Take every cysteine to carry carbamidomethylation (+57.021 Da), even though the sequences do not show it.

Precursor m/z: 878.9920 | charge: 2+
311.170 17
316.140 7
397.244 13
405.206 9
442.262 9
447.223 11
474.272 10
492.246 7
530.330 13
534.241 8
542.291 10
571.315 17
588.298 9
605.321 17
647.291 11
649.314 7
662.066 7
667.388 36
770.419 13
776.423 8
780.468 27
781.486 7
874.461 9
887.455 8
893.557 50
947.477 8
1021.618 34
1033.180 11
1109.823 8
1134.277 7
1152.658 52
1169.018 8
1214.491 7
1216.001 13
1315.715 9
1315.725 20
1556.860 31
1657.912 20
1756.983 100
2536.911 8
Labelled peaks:
530.330  y(4)
667.388  y(5)
780.468  y(6)
893.557  y(7)
1021.618  y(8)
1152.658  y(9)
1315.715  y(10)
1556.860  y(12)
1657.912  y(13)
442.262  b(4)
605.321  b(5)
770.419  y(12)-NH3++
311.170  b(3)-H2O
588.298  b(5)-NH3
1756.983  precursor
Top candidate: VTQLYMQLLHEIIR
Confidence in the match: high, 99%
Modifications: none
Chemical formula: C80H133N21O21S
Calculated mass: 1755.9706 Da
Mass error: -0.6 ppm
Explained intensity: 65%
Bond coverage: 9 of 13
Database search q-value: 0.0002
Observed mass: 1755.969 Da

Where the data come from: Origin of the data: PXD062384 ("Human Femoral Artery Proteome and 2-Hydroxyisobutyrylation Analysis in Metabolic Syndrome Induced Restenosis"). Biological source: Homo sapiens. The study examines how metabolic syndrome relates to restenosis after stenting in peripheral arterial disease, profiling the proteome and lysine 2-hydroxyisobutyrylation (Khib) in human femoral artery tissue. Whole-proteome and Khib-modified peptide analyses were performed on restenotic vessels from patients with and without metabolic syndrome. Cleaved with trypsin. Data were collected on timsTOF Pro. Where isotope peaks gave a fragment's charge, it was converted to its singly charged m/z.